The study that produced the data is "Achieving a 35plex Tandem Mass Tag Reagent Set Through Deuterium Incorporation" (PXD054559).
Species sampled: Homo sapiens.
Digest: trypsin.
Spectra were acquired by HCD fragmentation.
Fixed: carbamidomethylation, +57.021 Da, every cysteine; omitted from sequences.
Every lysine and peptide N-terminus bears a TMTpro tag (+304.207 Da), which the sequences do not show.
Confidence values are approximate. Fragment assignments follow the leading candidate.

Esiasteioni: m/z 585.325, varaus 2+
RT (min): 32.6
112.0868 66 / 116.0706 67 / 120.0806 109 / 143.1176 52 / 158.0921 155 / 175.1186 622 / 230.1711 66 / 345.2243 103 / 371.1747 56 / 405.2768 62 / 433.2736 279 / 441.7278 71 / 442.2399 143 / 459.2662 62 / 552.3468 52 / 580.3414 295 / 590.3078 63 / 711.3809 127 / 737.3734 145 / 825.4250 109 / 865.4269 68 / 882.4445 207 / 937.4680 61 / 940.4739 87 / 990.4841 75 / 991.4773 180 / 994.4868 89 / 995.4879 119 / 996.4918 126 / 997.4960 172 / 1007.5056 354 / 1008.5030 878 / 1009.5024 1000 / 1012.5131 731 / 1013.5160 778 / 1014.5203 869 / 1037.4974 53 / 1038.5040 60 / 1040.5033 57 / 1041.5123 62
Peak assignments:
112.09: imm R-NH3
120.08: imm F
158.09: y1-NH3
175.12: y1
345.22: y3
405.28: a1
433.27: b1
442.24: y4-NH3
459.27: y4
552.35: a2
580.34: b2
590.31: y5
711.38: b3
737.37: y6
825.43: b4
865.43: b5-NH3
882.44: b5
Proposed peptide: QFMNGIR [0.99]
Formula: C45[13C]7H85N13[15N]2O13S
Bond coverage: 6 of 6
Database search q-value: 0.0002
Protein match: Arf-GAP with coiled-coil, ANK repeat and PH domain-containing protein 2 (ACAP2, Q15057)
Protein positions: 58-64